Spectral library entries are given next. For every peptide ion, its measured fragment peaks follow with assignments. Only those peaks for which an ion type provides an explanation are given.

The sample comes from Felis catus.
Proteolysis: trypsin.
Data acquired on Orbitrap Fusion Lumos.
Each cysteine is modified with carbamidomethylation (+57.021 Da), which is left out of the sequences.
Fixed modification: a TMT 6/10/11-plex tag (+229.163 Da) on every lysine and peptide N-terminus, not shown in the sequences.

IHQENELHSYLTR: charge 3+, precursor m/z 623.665
{"mz": 1093.580, "i": 23} "b7+"
{"mz": 980.494, "i": 38} "b6+"
{"mz": 889.484, "i": 17} "y7+"
{"mz": 776.403, "i": 100} "y6+"
{"mz": 737.413, "i": 20} "b4+"
{"mz": 639.344, "i": 95} "y5+"
{"mz": 552.312, "i": 18} "y4+"
{"mz": 490.752, "i": 67} "b6++"
{"mz": 480.312, "i": 57} "b2+"
{"mz": 426.231, "i": 49} "b5++"
{"mz": 388.705, "i": 25} "y6++"
{"mz": 388.162, "i": 15} "int. HSY"
{"mz": 369.210, "i": 47} "b4++"
{"mz": 343.254, "i": 27} "b1+"
{"mz": 304.689, "i": 35} "b3++"
{"mz": 259.138, "i": 14} "y2-NH3+"
{"mz": 230.169, "i": 89} "tag ion"
{"mz": 175.118, "i": 34} "y1+"
{"mz": 110.071, "i": 94} "imm(H)"
{"mz": 101.071, "i": 10} "imm(Q)"
P(correct): 99%

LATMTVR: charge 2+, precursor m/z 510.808
{"mz": 846.487, "i": 10} "b6+"
{"mz": 828.483, "i": 10} "b6-H2O+"
{"mz": 747.425, "i": 58} "b5+"
{"mz": 729.415, "i": 21} "b5-H2O+"
{"mz": 719.429, "i": 8} "a5+"
{"mz": 678.359, "i": 29} "y6+"
{"mz": 646.378, "i": 36} "b4+"
{"mz": 618.384, "i": 7} "a4+"
{"mz": 607.321, "i": 7} "y5+"
{"mz": 515.338, "i": 28} "b3+"
{"mz": 501.801, "i": 16} "precursor-H2O++"
{"mz": 414.291, "i": 11} "b2+"
{"mz": 343.254, "i": 48} "b1+"
{"mz": 315.259, "i": 27} "a1+"
{"mz": 274.187, "i": 5} "y2+"
{"mz": 257.160, "i": 10} "y2-NH3+"
{"mz": 230.170, "i": 100} "tag ion"
{"mz": 175.118, "i": 59} "y1+"
{"mz": 158.092, "i": 13} "y1-NH3+"
{"mz": 112.087, "i": 6} "imm(R-NH3)"
{"mz": 104.053, "i": 4} "imm(M)"
P(correct): 99%

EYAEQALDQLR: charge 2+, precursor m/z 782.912
{"mz": 1206.607, "i": 59} "y10+"
{"mz": 1149.555, "i": 54} "b8+"
{"mz": 1034.527, "i": 21} "b7+"
{"mz": 921.450, "i": 53} "b6+"
{"mz": 850.412, "i": 46} "b5+"
{"mz": 773.902, "i": 28} "precursor-H2O++"
{"mz": 722.352, "i": 50} "b4+"
{"mz": 593.307, "i": 22} "b3+"
{"mz": 522.273, "i": 34} "b2+"
{"mz": 416.260, "i": 95} "y3+"
{"mz": 359.211, "i": 61} "b1+"
{"mz": 331.216, "i": 35} "a1+"
{"mz": 230.169, "i": 100} "tag ion"
{"mz": 175.118, "i": 41} "y1+"
{"mz": 112.086, "i": 14} "imm(R-NH3)"
P(correct): 99%

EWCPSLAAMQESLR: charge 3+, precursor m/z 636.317
{"mz": 1018.531, "i": 17} "y9+"
{"mz": 905.448, "i": 52} "y8+"
{"mz": 889.404, "i": 27} "b5+"
{"mz": 871.393, "i": 37} "b5-H2O+"
{"mz": 834.413, "i": 41} "y7+"
{"mz": 763.376, "i": 29} "y6+"
{"mz": 705.321, "i": 71} "b3+"
{"mz": 677.325, "i": 13} "a3+"
{"mz": 632.332, "i": 22} "y5+"
{"mz": 375.237, "i": 16} "y3+"
{"mz": 359.212, "i": 13} "b1+"
{"mz": 230.169, "i": 100} "tag ion"
{"mz": 175.118, "i": 16} "y1+"
{"mz": 159.091, "i": 77} "imm(W)"
{"mz": 102.055, "i": 29} "imm(E)"
{"mz": 101.071, "i": 14} "imm(Q)"
P(correct): 99%

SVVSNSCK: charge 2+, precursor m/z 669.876
{"mz": 1022.543, "i": 23} "y7+"
{"mz": 923.477, "i": 49} "y6+"
{"mz": 824.408, "i": 56} "y5+"
{"mz": 737.379, "i": 22} "y4+"
{"mz": 716.409, "i": 29} "b5+"
{"mz": 660.870, "i": 54} "precursor-H2O++"
{"mz": 515.339, "i": 24} "b3+"
{"mz": 416.269, "i": 41} "b2+"
{"mz": 376.274, "i": 37} "y1+"
{"mz": 317.200, "i": 50} "b1+"
{"mz": 230.169, "i": 100} "tag ion"
P(correct): 99%